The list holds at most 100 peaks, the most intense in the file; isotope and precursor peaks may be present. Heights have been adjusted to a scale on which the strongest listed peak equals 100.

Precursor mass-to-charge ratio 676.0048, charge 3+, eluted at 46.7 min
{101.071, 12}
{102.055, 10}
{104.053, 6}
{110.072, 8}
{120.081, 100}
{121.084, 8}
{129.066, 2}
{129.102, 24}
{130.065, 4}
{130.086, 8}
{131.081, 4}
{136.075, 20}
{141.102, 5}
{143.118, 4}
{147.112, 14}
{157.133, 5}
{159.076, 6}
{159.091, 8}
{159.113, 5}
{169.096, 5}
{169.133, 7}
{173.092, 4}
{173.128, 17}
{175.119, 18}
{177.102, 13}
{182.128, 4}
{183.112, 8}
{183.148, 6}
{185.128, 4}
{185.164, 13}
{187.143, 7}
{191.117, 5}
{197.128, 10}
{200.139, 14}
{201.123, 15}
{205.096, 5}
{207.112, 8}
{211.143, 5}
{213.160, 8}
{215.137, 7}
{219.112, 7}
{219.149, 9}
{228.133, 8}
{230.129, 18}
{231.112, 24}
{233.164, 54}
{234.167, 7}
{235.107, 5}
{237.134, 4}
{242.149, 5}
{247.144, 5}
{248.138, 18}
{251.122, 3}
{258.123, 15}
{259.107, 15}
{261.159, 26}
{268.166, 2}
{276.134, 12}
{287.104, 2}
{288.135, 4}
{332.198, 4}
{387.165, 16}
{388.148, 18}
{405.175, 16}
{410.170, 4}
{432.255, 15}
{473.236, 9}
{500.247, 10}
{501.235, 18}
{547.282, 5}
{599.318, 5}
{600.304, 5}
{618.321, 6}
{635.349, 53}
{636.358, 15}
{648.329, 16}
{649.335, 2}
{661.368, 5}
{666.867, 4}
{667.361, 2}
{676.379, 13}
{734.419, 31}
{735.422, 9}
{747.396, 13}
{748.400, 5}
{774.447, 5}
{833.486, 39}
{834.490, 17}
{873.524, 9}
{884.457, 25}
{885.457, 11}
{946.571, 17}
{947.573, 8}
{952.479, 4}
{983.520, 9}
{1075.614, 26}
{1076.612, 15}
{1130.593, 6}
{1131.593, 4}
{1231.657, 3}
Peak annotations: 110.072 is imm(H), 120.081 is imm(F), 121.084 is imm(F) M+1, 175.119 is y1, 233.164 is a2, 234.167 is a2 M+1, 261.159 is b2, 332.198 is b3, 432.255 is y4, 547.282 is y5, 648.329 is y6, 649.335 is y6 M+1, 747.396 is y7, 748.400 is y7 M+1, 884.457 is y8, 885.457 is y8 M+1, 983.520 is y9, 1130.593 is y10, 1131.593 is y10 M+1
Assignment: IFASFNDTFVHVTDISGR (prob. 99%)
Modifications: none | Calculated mass: 2024.9956 Da | Error: -1.5 ppm | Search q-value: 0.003 | Cleavage: one end was not made by the enzyme | Order taken from the database: I1-F2, S4-T8, I15-G17

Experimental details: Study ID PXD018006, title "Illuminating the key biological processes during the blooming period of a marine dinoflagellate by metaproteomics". The sample originates from Prorocentrum donghaiense. Proteins were digested with trypsin. MS instrument: Q Exactive HF | fragmentation: HCD.